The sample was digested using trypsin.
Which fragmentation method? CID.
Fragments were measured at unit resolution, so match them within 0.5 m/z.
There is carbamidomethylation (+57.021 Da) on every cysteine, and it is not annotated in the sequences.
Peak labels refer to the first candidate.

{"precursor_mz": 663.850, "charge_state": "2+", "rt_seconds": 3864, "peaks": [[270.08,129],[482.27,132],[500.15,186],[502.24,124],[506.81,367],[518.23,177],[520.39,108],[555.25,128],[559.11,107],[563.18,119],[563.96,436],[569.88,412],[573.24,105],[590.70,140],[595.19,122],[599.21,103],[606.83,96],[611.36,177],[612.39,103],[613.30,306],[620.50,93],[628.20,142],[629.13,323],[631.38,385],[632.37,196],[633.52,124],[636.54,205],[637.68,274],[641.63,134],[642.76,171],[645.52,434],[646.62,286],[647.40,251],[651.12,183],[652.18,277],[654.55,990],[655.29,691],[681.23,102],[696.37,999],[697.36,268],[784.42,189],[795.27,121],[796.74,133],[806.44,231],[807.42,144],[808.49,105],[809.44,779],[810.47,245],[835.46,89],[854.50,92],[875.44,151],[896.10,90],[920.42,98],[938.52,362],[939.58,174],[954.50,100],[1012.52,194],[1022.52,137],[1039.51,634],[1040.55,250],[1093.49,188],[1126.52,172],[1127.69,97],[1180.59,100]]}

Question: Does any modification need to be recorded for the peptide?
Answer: No.

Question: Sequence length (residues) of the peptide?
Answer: It has 12 residues.

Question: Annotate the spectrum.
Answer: 270.08: b3-H2O; 500.15: b5-H2O; 518.23: b5; 520.39: y9(2+); 569.88: y10(2+); 599.21: y5; 613.30: b6-H2O; 620.50: y11(2+); 631.38: b6; 632.37: b6+i; 654.55: precursor-H2O(2+); 696.37: y6; 697.36: y6+i; 809.44: y7; 810.47: y7+i; 875.44: b8; 938.52: y8; 939.58: y8+i; 1022.52: b9; 1039.51: y9; 1040.55: y9+i; 1093.49: b10; 1180.59: b11

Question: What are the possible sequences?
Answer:
1. STVTELPFFASK (0.99)

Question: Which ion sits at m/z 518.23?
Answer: m/z 518.23 is due to b5, that is, the first 5 residues (STVTE), charge 1+.

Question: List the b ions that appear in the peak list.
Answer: b5, b6, b8, b9, b10 and b11.